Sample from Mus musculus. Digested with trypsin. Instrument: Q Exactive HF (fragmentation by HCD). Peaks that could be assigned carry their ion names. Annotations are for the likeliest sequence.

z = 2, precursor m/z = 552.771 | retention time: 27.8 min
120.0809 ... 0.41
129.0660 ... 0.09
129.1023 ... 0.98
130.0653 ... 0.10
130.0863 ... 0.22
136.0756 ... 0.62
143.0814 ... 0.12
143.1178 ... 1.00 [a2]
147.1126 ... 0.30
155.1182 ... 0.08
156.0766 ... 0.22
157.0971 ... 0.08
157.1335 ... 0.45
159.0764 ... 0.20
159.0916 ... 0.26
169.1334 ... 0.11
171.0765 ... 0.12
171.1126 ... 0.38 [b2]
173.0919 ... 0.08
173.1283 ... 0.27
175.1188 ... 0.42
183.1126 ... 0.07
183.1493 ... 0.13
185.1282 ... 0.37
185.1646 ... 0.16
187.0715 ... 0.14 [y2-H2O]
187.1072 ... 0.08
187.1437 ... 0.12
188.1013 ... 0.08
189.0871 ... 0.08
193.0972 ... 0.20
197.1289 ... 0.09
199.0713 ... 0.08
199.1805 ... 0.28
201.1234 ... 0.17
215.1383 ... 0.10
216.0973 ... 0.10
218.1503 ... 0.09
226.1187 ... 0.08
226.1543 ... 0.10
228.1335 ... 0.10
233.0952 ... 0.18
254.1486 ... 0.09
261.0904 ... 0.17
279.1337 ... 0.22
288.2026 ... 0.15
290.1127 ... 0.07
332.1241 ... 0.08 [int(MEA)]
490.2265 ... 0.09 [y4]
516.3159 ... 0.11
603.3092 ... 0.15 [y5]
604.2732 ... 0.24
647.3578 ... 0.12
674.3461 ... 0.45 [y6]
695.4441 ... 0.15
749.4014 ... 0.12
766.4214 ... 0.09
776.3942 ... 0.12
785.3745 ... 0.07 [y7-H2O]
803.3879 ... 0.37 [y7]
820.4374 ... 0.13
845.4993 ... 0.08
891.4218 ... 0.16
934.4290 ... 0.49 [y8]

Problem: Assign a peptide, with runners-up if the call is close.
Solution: AVMEALREEG
Reliability: 0.99

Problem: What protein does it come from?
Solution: Leucine-rich PPR motif-containing protein, mitochondrial (Lrpprc, Q6PB66), residues 424 to 433.

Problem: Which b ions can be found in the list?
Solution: b2.

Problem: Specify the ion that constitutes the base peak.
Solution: It is a2 at m/z 143.1178: the first 2 residues (AV), charge 1+, minus CO.